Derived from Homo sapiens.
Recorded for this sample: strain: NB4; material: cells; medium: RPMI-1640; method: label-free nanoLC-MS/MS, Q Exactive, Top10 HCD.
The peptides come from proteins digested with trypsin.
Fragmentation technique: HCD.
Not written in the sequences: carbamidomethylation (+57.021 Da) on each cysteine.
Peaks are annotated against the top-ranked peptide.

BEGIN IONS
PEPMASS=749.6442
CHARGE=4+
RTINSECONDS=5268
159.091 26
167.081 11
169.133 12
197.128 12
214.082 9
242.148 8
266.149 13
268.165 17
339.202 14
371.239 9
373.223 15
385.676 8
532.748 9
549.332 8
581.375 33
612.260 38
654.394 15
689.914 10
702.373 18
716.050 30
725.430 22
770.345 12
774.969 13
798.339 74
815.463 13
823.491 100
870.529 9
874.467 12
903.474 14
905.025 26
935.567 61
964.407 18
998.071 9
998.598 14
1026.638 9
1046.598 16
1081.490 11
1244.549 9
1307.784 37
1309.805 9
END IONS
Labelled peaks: y3 +PVR at 371.239, y5 +PL at 581.375, y9 at 935.567, y12 +PFK at 1307.784, y12^2 at 654.394, y13^2 +A at 689.914, y14^2 +A at 725.430, y15^2 +V at 774.969, y16^2 +P at 823.491, y16^3 at 549.332, y17^2 +Y at 905.025, y19^2 +SV at 998.071, y20^2 +P at 1046.598, y26^4 at 702.373, int PV-28 at 169.133, int PV at 197.128, int VAA at 242.148, int PVA at 268.165, int PVAA at 339.202, int PFK at 373.223, Imm-W at 159.091
Proposed peptide: [Acetyl]-M[Oxidation]AVDQDWPSVYPVAAPFKPSAVPLPVR
Conf.: 0.90
Modifications: acetylation on the N-terminus and oxidation on M1
Theoretical neutral mass: 2994.5314 Da
Precursor mass error: +5.5 ppm
Backbone bonds with an ion: 12 of 26
From protein: Small ribosomal subunit protein mS35 (MRPS35, P82673)
Location: 60-86
Neutral mass: 2994.548 Da
Order taken from the database: A2-W7, S9-V10, P16-K18, P19-V22, P23-L24, P25-R27